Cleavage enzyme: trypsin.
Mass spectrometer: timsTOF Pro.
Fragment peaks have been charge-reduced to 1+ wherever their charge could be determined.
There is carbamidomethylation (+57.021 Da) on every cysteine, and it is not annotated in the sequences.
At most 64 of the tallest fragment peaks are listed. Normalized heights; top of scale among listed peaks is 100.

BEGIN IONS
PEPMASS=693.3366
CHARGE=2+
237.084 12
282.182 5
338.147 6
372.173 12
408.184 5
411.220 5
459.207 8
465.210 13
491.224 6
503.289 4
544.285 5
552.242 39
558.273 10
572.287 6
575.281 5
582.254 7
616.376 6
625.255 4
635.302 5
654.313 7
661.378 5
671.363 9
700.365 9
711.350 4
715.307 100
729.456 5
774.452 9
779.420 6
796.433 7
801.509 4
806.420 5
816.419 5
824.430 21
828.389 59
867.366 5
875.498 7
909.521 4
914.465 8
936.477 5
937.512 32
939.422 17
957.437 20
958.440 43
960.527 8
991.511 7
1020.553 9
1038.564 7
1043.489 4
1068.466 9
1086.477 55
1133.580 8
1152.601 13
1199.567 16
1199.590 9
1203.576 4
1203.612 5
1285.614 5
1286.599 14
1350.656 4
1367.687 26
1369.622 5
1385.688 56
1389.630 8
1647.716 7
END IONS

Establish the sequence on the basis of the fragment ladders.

The precursor, m/z 693.3366 with charge state 2+, has neutral mass 1384.659 Da.

The y-ion series, read from the C-terminus, with a start of 19.018 (water plus a proton):
y 408.184: +389.166 = residues left unassigned
y 465.210: +57.026 = G
y 552.242: +87.032 = S
y 715.307: +163.065 = Y
y 828.389: +113.082 = L/I
y 957.437: +129.048 = E
y 1086.477: +129.040 = E
y 1199.567: +113.090 = L/I
y 1286.599: +87.032 = S
What remains between the final y ion and the whole peptide (MH+)? 99.07 = V

b series, read from the N-terminus, beginning at a proton (1.007):
b 558.273: +557.266 = residues left unassigned
b 671.363: +113.090 = L/I

Partial sequence: VSLEELYSG<gap 389.166>. Leu and Ile weigh the same, so both are written L.

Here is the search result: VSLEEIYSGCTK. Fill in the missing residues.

C[+57.0215]TK accounts for the 389.166 gap (calc. 389.173).
Peptide mass: 1384.654 Da (calculated).

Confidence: firm, 99%
Identified fragments:
* 408.184 = y3
* 465.210 = y4
* 552.242 = y5
* 715.307 = y6
* 828.389 = y7
* 957.437 = y8
* 1086.477 = y9
* 1199.567 = y10
* 1286.599 = y11
* 558.273 = b5
* 671.363 = b6
* 939.422 = y8-H2O
* 1068.466 = y9-H2O
* 282.182 = b3-H2O
* 411.220 = b4-H2O
* 816.419 = b7-H2O
* 372.173 = LEE internal
* 459.207 = SLEE internal